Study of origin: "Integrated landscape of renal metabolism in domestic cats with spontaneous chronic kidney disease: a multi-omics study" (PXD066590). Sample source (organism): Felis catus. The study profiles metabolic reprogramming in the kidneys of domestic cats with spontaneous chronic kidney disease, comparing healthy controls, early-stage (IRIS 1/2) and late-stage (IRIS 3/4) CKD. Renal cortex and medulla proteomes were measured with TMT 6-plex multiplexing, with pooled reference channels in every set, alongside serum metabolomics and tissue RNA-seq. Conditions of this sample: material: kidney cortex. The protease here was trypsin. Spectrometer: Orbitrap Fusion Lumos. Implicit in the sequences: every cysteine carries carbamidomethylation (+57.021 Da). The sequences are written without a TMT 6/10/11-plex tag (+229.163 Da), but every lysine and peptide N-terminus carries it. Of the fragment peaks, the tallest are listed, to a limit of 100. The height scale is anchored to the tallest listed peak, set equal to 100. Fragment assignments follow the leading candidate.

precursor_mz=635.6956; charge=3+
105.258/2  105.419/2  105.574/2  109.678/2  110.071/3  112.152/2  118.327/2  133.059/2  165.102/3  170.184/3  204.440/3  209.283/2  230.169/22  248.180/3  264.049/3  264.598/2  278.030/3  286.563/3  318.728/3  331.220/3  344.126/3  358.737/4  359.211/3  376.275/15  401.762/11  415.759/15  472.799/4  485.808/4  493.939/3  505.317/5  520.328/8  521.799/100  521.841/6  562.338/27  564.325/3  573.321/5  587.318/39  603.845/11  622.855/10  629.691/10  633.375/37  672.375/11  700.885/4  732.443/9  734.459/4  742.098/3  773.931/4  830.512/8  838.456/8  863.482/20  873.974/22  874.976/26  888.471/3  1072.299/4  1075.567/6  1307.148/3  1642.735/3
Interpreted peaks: 376.28 y1 +K | 505.32 y2 +E | 562.34 y3 +G | 633.38 y4 +A | 732.44 y5 +V | 863.48 y6 +M | 1075.57 y8 +PD | 773.93 y10++ +KN | 359.21 b1 +E | 358.74 b2++ +K | 830.51 b3 +N | 415.76 b3++ | 521.80 b5++ +PD | 587.32 b6++ +M | 672.38 b8++ +VA | 700.89 b9++ +G | 331.22 a1 | 629.69 p-H2O+++ | 344.13 int. PDM | 230.17 cleaved tag
Sequence: EKNPDMVAGEK 0.99
Elemental formula: C74[13C]12H144N17[15N]3O25S
Monoisotopic mass: 1904.0646 Da
Cleavages seen: 9 of 10
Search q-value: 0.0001
Protein: Eukaryotic translation initiation factor 2 subunit 2 (EIF2S2, A0ABI8A9Q1)
Residues: 270-280
Species: Felis catus
Neutral mass: 1904.065 Da
Residues whose order the peaks leave open: P4-D5